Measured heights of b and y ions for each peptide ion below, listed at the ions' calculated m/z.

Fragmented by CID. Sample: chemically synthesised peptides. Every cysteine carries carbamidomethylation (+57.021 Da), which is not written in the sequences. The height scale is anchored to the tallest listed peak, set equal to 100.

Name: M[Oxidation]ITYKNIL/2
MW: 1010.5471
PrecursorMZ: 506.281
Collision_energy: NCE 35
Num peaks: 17
244.166 3 y4++
245.186 21 y2
261.127 28 b2
359.229 3 y3
362.174 10 b3
376.221 3 y6++
384.191 9 b6++
432.763 26 y7++
440.733 100 b7++
487.324 66 y4
525.238 3 b4
650.387 21 y5
653.333 12 b5
751.435 86 y6
767.376 36 b6
864.519 28 y7
880.460 72 b7

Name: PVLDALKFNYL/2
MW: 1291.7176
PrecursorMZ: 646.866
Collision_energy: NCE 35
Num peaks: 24
197.128 13 b2
295.165 17 y2
310.213 16 b3
409.208 2 y3
425.239 45 b4
442.766 5 b8++
492.263 4 y8++
496.277 29 b5
499.787 8 b9++
548.805 3 y9++
556.277 14 y4
581.319 48 b10++
598.340 3 y10++
609.361 100 b6
684.372 43 y5
737.456 22 b7
797.456 36 y6
868.493 31 y7
884.524 12 b8
983.520 48 y8
998.567 36 b9
1096.604 92 y9
1161.630 8 b10
1195.672 6 y10

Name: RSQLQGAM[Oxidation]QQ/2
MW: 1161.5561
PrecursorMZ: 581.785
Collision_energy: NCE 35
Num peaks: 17
275.135 7 y2
371.204 13 b7++
372.199 43 b3
422.170 77 y3
444.721 10 b8++
485.283 43 b4
493.208 23 y4
508.751 30 b9++
550.229 100 y5
613.342 93 b5
670.363 20 b6
678.288 37 y6
741.400 73 b7
791.372 20 y7
888.436 50 b8
919.430 17 y8
1016.494 50 b9

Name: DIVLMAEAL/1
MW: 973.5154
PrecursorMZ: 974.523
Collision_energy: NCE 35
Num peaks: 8
441.271 2 b4
534.259 2 y5
572.311 6 b5
643.348 10 b6
647.343 3 y6
746.412 2 y7
772.391 31 b7
843.428 100 b8

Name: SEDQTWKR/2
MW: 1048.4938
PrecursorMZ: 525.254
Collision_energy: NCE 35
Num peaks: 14
175.119 14 y1
217.082 20 b2
303.214 12 y2
332.109 13 b3
359.703 14 y5++
417.217 100 y6++
460.167 5 b4
481.738 8 y7++
489.293 23 y3
561.215 6 b5
590.341 32 y4
718.399 20 y5
747.294 4 b6
833.426 28 y6

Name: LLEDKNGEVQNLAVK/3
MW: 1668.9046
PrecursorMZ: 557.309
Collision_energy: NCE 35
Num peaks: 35
227.175 18 b2
246.181 4 y2
272.676 12 y5++
300.174 1 b5++
317.218 5 y3
336.706 3 y6++
356.218 5 b3
357.195 3 b6++
385.706 4 b7++
386.240 10 y7++
430.302 4 y4
450.227 5 b8++
450.761 4 y8++
471.245 7 b4
479.272 6 y9++
499.761 20 b9++
536.293 10 y10++
544.345 16 y5
599.340 4 b5
600.341 21 y11++
620.812 3 b11++
657.854 30 y12++
672.404 32 y6
677.354 7 b12++
712.873 11 b13++
713.383 71 b6
722.376 100 y13++
762.407 6 b14++
770.404 7 b7
771.472 14 y7
778.918 16 y14++
899.447 7 b8
900.515 5 y8
957.536 4 y9
998.515 3 b9

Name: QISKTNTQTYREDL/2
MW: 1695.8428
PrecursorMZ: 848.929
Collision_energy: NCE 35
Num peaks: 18
457.277 5 b4
532.273 21 y4
620.794 11 y10++
661.347 16 b11++
684.841 11 y11++
695.336 21 y5
725.868 26 b12++
728.357 74 y12++
773.415 16 b7
783.381 100 b13++
784.899 47 y13++
796.384 26 y6
924.442 16 y7
1025.490 21 y8
1139.533 32 y9
1240.580 47 y10
1368.675 5 y11
1455.707 16 y12